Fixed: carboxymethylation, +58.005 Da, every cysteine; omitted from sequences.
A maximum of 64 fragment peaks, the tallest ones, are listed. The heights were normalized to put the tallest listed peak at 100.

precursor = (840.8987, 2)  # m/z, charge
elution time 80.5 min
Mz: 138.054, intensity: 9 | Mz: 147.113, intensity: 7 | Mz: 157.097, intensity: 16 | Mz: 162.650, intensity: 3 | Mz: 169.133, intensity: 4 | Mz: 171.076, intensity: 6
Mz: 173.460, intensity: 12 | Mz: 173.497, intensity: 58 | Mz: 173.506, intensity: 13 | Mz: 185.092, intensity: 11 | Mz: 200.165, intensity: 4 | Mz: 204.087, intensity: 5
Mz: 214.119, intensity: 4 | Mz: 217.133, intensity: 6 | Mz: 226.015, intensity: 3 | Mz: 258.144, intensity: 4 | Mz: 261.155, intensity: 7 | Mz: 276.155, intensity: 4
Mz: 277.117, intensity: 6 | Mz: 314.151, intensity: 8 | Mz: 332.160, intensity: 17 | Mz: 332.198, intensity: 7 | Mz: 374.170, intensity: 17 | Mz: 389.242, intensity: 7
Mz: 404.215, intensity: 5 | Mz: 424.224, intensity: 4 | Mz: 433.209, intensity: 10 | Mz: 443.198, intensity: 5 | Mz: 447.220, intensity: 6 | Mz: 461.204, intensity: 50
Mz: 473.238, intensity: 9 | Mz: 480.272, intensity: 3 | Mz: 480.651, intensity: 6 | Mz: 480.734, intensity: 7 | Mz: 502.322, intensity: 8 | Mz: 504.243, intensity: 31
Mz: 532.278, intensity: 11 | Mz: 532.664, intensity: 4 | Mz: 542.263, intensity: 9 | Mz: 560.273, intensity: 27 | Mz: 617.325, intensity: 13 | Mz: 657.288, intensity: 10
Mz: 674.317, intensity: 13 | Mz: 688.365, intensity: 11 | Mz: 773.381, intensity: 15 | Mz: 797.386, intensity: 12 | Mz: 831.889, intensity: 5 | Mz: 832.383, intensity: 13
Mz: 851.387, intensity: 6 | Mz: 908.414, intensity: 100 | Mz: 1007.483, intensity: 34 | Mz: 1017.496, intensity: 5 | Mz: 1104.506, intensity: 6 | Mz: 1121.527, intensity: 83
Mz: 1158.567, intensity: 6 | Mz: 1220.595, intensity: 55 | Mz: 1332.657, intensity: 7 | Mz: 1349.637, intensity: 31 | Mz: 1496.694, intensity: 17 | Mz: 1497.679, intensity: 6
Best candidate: SPFEVKVGTECGNQK (firm)
PTMs: only the fixed ones; Elemental formula: C71H113N19O26S; Calculated mass: 1679.7825 Da; Mass error: +0.2 ppm; Intensity explained: 50%; Bonds covered: 7 of 14; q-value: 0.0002
Peak identities: 147.113 is y1+; 1121.527 is y10+; 1220.595 is y11+; 1349.637 is y12+; 1496.694 is y13+; 797.386 is y14++; 185.092 is b2+; 332.160 is b3+; 461.204 is b4+; 560.273 is b5+; 688.365 is b6+; 258.144 is y2-NH3+; 1104.506 is y10-NH3+; 314.151 is b3-H2O+; 443.198 is b4-H2O+; 542.263 is b5-H2O+; 157.097 is a2+; 433.209 is a4+; 532.278 is a5+; 831.889 is precursor-H2O++; 832.383 is precursor-NH3++; 277.117 is int. FE; 374.170 is int. PFE; 473.238 is int. PFEV

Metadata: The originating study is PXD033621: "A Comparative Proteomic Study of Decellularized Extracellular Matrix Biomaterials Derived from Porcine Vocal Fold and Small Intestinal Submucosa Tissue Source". In terms of species, the sample is from Sus scrofa. The sample: material: small intestinal submucosa; treatment: decellularized (commercial). The proteins were cleaved with trypsin. Instrument: Orbitrap Fusion.